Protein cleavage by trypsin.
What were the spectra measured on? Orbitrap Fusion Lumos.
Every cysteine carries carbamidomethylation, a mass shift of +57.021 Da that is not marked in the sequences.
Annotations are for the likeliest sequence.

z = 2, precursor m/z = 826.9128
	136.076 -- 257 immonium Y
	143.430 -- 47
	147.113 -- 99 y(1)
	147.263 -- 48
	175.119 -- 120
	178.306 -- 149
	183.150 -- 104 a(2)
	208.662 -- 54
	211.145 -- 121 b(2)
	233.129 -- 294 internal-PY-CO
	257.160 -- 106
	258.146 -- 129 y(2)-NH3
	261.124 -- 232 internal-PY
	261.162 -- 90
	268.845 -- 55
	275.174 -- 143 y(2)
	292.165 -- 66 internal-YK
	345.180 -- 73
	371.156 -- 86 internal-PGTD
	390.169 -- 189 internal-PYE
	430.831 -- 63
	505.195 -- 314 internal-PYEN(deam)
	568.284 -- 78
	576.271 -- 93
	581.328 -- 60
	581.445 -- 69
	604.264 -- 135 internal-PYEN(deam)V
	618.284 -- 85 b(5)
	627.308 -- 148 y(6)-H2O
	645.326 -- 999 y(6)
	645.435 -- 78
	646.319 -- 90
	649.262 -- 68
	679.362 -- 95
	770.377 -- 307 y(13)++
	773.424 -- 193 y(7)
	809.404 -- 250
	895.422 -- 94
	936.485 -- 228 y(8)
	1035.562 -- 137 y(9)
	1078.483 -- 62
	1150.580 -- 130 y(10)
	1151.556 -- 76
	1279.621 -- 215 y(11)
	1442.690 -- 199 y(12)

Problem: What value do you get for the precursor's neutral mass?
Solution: 1651.811 Da, which is the difference m/z − 1.00728 multiplied by 2.

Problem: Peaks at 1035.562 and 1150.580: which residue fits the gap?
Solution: A gap of 115.018 fits asparagine (N) with deamidation, residue mass 115.027.

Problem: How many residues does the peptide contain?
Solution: A total of 14 residues.

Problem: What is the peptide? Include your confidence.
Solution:
  IPYEN(deam)VYKPGTDQK 99%

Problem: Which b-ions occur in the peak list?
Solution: b2 and b5.

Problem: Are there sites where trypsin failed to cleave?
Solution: No site was missed.